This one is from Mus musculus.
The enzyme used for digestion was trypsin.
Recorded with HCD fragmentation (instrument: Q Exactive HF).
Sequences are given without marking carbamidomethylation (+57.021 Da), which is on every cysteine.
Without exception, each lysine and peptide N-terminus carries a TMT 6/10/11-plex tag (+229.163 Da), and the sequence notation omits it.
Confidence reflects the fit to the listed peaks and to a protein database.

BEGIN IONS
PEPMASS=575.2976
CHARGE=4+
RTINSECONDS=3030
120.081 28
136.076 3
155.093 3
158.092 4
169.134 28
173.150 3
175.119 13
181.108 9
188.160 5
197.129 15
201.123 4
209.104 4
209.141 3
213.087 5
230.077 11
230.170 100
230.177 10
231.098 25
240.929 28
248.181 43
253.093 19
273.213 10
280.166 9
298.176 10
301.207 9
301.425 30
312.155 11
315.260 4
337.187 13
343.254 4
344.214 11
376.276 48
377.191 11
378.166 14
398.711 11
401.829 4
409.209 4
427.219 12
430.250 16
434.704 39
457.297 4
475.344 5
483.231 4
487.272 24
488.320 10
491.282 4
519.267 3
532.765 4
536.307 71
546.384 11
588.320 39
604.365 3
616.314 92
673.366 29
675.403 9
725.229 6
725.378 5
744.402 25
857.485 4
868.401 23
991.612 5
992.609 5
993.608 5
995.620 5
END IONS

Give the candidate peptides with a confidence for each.
AEGEHDPVTEFIAHCK (99%)

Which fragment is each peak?
* 120.081 = immonium F
* 169.134 = int PV-CO
* 181.108 = int AH-CO
* 197.129 = int PV
* 201.123 = int VT
* 209.104 = int AH
* 213.087 = int DP
* 230.170 = whole tag
* 231.098 = int TE
* 253.093 = int HD
* 273.213 = a1
* 280.166 = int PVT-H2O
* 298.176 = int PVT
* 301.207 = b1
* 312.155 = int DPV
* 337.187 = y3^2
* 376.276 = y1
* 377.191 = b5^2
* 378.166 = int TEF
* 427.219 = int PVTE
* 430.250 = b2
* 434.704 = b6^2
* 483.231 = b7^2
* 487.272 = b3
* 532.765 = b8^2
* 536.307 = y2
* 588.320 = a4
* 616.314 = b4
* 673.366 = y3
* 744.402 = y4
* 857.485 = y5
* 868.401 = b6